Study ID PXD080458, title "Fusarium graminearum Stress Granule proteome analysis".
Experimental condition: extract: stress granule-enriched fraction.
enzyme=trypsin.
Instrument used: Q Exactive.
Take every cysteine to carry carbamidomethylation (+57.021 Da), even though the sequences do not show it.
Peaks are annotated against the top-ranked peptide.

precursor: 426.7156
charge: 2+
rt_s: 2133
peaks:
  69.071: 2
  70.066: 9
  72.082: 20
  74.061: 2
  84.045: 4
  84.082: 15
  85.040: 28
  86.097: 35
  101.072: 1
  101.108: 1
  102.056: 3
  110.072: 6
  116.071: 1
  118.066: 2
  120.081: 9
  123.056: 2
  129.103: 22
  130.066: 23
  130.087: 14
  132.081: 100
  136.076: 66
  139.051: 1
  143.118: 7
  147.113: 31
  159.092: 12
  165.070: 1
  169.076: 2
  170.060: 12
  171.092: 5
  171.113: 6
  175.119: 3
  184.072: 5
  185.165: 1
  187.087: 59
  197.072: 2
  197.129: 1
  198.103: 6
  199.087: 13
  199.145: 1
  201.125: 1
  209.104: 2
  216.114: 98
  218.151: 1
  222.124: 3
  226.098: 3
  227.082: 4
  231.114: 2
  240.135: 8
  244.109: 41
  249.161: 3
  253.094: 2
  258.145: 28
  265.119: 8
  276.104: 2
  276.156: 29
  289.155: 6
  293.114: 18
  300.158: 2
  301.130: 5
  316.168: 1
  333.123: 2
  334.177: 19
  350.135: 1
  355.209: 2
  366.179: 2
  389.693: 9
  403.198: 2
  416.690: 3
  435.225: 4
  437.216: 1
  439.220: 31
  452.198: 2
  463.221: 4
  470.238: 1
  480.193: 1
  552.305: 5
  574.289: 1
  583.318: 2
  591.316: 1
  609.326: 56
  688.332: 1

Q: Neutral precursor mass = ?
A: 851.417 Da, obtained as 2 × (m/z − 1.00728).

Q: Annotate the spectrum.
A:
147.113 y1 +K
276.156 y2 +E
439.220 y3 +Y
552.305 y4 +L
609.326 y5 +G
244.109 b2 +GW
301.130 b3 +G
129.103 y1-H2O
130.087 y1-NH3
258.145 y2-H2O
591.316 y5-H2O
389.693 y6-NH3(2+)
226.098 b2-H2O
216.114 a2
143.118 internal GL-CO
171.113 internal GL
265.119 internal YE-CO
293.114 internal YE
334.177 internal GLY
463.221 internal GLYE
84.045 immonium E-H2O
84.082 immonium K-NH3
86.097 immonium L/I
101.108 immonium K
102.056 immonium E
136.076 immonium Y
159.092 immonium W

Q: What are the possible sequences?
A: GWGLYEK (near certain, 99%)

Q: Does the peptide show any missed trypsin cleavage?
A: No missed cleavages.